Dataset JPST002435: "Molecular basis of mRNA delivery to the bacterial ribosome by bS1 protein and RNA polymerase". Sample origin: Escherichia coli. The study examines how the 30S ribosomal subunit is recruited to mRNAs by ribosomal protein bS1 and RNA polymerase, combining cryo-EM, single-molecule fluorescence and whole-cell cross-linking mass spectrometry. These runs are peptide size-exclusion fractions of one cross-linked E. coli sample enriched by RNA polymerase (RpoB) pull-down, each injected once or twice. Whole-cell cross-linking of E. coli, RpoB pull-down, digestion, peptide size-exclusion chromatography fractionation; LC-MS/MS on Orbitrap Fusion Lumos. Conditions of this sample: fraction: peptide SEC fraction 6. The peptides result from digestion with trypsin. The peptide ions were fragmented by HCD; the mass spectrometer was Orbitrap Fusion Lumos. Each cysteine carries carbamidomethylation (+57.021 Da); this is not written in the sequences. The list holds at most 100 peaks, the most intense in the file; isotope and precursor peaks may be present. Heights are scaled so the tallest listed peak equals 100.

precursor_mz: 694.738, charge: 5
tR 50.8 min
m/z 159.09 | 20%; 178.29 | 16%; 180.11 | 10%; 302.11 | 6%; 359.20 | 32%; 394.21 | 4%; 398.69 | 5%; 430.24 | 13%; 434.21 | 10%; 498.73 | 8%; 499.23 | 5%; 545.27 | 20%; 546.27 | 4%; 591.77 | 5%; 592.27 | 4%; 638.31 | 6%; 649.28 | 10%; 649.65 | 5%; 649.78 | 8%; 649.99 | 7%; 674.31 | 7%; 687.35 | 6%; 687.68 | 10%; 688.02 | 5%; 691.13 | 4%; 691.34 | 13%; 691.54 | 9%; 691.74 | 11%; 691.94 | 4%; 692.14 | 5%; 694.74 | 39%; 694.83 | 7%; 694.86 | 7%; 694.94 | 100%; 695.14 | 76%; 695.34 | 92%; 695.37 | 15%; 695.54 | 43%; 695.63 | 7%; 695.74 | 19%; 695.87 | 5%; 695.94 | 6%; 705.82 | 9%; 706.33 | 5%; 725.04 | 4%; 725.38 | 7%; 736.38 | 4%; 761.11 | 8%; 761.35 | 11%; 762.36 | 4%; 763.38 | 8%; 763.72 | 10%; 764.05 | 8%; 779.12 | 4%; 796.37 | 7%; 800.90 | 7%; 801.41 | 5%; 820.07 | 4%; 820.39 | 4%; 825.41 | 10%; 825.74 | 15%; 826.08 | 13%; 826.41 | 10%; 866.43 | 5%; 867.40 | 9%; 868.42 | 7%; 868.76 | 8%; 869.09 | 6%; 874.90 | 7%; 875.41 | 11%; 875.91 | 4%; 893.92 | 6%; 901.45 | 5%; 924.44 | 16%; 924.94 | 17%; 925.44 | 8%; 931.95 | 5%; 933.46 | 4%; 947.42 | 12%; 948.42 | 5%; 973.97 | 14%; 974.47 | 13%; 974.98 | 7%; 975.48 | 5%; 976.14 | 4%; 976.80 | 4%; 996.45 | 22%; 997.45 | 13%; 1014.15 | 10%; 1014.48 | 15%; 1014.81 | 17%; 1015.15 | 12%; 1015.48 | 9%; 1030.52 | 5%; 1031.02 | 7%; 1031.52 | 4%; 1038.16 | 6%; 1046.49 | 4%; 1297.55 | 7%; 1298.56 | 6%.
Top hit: LE(+14.02)HLCEAEWDLLVVDEAHHLVWSEDAPSR, 85%; or another sequence or form, 15%
Modified residues: methylation on E2; Share of listed intensity explained: 79%; Cleavages seen: 17 of 28; Observed mass: 3468.654 Da
Ions assigned: 694.94 = parent^5 13C | 695.34 = parent^5 13C3 | 695.14 = parent^5 13C2 | 694.74 = parent^5 | 359.20 = y3 | 996.45 = b8 | 159.09 = immonium W | 545.27 = y5 | 1014.81 = b25+++ 13C2 | 924.94 = y16++ 13C | 924.44 = y16++ | 1014.48 = b25+++ 13C | 825.74 = y21+++ 13C | 973.97 = y17++ | 691.34 = parent-NH3^5 | 430.24 = y4 | 974.47 = y17++ 13C | 997.45 = b8 13C | 826.08 = y21+++ 13C2 | 1015.15 = b25+++ 13C3 | 947.42 = y8 | 761.35 = y7 | 691.74 = parent-NH3^5 13C2 | 875.41 = y15++ 13C | 180.11 = y3++ | 763.72 = y20+++ 13C | 1014.15 = b25+++ | 825.41 = y21+++ | 826.41 = y21+++ 13C3 | 649.28 = b10++ | 434.21 = b7++ | 687.68 = y18+++ 13C | 691.54 = parent-NH3^5 13C | 867.40 = b7 | 705.82 = b11++ | 649.78 = b10++ 13C | 763.38 = y20+++ | 498.73 = b8++ | 925.44 = y16++ 13C2 | 764.05 = y20+++ 13C2 | 649.99 = y17+++ 13C | 1031.02 = y18++ 13C | 1297.55 = b10 | 874.90 = y15++ | 974.98 = y17++ 13C2 | 674.31 = y6 | 725.38 = y19+++ 13C | 796.37 = b6 | 687.35 = y18+++ | 1298.56 = b10 13C | 302.11 = WD internal | 499.23 = b8++ 13C | 1030.52 = y18++ | 398.69 = b6++ | 688.02 = y18+++ 13C2 | 706.33 = b11++ 13C | 649.65 = y17+++ | 591.77 = b9++ | 948.42 = y8 13C | 975.48 = y17++ 13C3 | 875.91 = y15++ 13C2 | 691.94 = parent-NH3^5 13C3 | 691.13 = parent-H2O^5 | 394.21 = b3 | 1046.49 = y9 | 546.27 = y5 13C | 725.04 = y19+++ | 1031.52 = y18++ 13C2 | 592.27 = b9++ 13C | 762.36 = b12++